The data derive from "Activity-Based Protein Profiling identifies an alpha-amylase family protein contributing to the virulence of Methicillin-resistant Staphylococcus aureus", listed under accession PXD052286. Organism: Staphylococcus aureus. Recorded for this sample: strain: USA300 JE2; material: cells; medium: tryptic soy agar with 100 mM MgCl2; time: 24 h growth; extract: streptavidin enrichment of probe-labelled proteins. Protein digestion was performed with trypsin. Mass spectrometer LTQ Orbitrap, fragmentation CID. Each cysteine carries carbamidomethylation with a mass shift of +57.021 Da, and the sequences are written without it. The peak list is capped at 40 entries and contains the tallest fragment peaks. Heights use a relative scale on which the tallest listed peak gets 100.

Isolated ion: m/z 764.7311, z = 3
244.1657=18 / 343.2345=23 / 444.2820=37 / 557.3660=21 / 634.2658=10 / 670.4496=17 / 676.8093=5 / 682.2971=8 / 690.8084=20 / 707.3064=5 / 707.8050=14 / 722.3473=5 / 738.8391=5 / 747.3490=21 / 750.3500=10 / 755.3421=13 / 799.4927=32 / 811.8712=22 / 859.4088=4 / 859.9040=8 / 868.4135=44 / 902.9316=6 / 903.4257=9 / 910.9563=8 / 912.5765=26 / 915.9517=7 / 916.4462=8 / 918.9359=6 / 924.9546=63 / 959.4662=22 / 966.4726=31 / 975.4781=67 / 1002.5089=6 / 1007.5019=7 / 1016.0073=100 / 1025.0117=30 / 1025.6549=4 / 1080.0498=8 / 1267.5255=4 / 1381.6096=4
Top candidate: NIHDLEWDDELLELLTVPK
How sure: firm, 99%
Calculated mass: 2291.1685 Da | Mass error: +1.3 ppm | Explained intensity: 84% | Cleavages seen: 9 of 18 | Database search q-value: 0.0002 | Protein match: Glycerol kinase (glpK, P63741) | Taxon: Staphylococcus aureus | Neutral mass: 2291.171 Da
Annotated peaks: 244.1657 is y2, 343.2345 is y3, 444.2820 is y4, 557.3660 is y5, 670.4496 is y6, 799.4927 is y7, 912.5765 is y8, 1025.6549 is y9, 722.3473 is b6, 1267.5255 is b10, 634.2658 is b10^2, 690.8084 is b11^2, 747.3490 is b12^2, 811.8712 is b13^2, 868.4135 is b14^2, 924.9546 is b15^2, 975.4781 is b16^2, 1025.0117 is b17^2, 682.2971 is b11-NH3^2, 738.8391 is b12-NH3^2, 859.4088 is b14-H2O^2, 859.9040 is b14-NH3^2, 915.9517 is b15-H2O^2, 916.4462 is b15-NH3^2, 966.4726 is b16-H2O^2, 1016.0073 is b17-H2O^2